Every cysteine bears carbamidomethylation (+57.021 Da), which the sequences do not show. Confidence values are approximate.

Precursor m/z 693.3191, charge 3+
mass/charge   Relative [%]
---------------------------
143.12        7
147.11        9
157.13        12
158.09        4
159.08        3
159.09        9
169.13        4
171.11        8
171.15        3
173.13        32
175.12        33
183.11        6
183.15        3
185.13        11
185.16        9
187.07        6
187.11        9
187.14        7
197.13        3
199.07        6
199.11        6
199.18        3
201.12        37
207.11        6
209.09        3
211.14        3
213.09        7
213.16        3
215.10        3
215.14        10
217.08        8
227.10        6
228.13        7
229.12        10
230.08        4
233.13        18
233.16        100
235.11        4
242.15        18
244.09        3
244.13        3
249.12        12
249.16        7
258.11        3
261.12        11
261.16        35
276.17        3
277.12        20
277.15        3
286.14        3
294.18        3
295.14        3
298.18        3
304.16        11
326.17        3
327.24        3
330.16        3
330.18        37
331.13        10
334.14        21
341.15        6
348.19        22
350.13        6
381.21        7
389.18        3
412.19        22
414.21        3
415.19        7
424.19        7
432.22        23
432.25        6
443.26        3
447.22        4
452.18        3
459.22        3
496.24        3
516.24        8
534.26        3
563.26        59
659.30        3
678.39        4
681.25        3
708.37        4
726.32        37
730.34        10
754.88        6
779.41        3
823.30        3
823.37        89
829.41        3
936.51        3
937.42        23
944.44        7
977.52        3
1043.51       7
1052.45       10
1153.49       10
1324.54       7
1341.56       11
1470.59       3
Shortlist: {"FIAIFEGM(ox)TDNPYMQER": 0.99}
Modifications: oxidation on M8
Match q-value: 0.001
Measured neutral mass: 2076.935 Da
Stretches of unproven order: F1-I2, A3-M8
Fragment annotation:
- 233.16: a2+
- 823.37: y6+
- 563.26: y4+
- 726.32: y5+
- 261.16: b2+
- 175.12: y1+
- 432.22: y3+
- 937.42: y7+
- 412.19: y6++
- 334.14: internal FEG
- 277.12: internal FE
- 233.13: internal PY-CO
- 249.12: internal FE-CO
- 157.13: internal IA-CO
- 185.13: internal IA
- 261.12: internal PY
- 304.16: y2+
- 1052.45: y8+
- 1153.49: y9+
- 217.08: internal TD
- 415.19: y3-NH3+
- 199.07: internal TD-H2O
- 187.07: internal EG
- 230.08: internal DN
- 158.09: y1-NH3+
- 447.22: internal IFEG
- 258.11: internal QE
- 159.08: internal EG-CO
- 414.21: y3-H2O+

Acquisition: Peptides were produced with trypsin as the protease. Mass spectrometer: Q Exactive. Fragmentation method: HCD.